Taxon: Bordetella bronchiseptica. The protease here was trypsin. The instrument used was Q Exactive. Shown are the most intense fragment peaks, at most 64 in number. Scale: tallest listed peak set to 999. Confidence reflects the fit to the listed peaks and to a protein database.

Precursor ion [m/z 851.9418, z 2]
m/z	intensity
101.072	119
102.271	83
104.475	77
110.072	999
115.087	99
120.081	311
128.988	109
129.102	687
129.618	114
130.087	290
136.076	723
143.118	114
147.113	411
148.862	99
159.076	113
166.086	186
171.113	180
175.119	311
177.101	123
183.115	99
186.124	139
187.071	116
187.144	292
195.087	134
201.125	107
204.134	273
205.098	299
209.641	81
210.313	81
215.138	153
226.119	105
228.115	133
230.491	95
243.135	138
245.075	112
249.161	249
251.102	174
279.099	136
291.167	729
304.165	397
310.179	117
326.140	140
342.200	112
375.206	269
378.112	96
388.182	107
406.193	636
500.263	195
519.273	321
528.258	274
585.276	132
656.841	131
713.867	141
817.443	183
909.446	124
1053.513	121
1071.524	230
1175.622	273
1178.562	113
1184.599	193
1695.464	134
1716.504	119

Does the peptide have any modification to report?
The answer is no.

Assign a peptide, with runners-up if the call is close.
YLGGHGTSLGGAIIDSGK
Certainty: 99%

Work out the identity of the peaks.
{"110.072": "Imm-H", "129.102": "y1-H2O", "130.087": "y1-NH3", "136.076": "Imm-Y", "143.118": "int(LG-CO)", "147.113": "y1", "159.076": "int(GT)", "171.113": "int(LG)", "183.115": "int(SL-H2O)", "186.124": "y2-H2O", "195.087": "int(GH)", "201.125": "int(SL)", "204.134": "y2", "249.161": "a2", "291.167": "y3", "342.200": "int(IID)", "388.182": "y4-H2O", "406.193": "y4", "500.263": "a5", "519.273": "y5", "528.258": "b5", "585.276": "b6", "656.841": "y14++", "713.867": "y16++", "817.443": "y9", "1053.513": "b12-H2O", "1071.524": "b12", "1175.622": "y13", "1184.599": "b13"}

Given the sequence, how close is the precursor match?
+0.3 ppm, based on a calculated m/z of 851.9416.